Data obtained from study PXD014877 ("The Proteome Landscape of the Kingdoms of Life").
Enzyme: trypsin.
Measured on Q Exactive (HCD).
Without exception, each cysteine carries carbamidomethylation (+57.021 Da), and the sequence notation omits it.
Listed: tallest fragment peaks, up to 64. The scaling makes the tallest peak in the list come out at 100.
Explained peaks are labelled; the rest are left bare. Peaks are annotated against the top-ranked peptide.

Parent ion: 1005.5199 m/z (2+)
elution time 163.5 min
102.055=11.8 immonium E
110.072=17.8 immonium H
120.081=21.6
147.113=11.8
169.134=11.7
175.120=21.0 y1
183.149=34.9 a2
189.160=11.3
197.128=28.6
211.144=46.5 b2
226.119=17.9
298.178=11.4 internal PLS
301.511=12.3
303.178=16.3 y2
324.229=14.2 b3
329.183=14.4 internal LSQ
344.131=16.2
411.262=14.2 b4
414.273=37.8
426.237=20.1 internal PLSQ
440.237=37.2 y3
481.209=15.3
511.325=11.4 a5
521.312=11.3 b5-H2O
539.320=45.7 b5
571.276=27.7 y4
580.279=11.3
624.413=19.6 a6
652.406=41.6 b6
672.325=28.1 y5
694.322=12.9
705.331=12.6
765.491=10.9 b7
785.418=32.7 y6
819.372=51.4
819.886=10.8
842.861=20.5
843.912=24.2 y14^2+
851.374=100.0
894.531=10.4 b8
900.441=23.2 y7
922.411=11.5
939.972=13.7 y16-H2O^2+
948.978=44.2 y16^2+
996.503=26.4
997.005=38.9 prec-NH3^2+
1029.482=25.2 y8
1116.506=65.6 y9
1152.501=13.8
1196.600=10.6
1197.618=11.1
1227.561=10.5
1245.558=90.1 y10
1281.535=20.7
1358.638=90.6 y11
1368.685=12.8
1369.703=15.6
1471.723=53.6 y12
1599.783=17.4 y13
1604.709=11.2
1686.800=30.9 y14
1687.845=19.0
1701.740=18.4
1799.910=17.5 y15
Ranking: {"LPLSQLLESEDLTMHQR": "99%"}
Formula: C86H144N24O29S
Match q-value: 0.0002
Protein's organism: Gallus gallus
Measured neutral mass: 2009.025 Da
Residues whose order the peaks leave open: none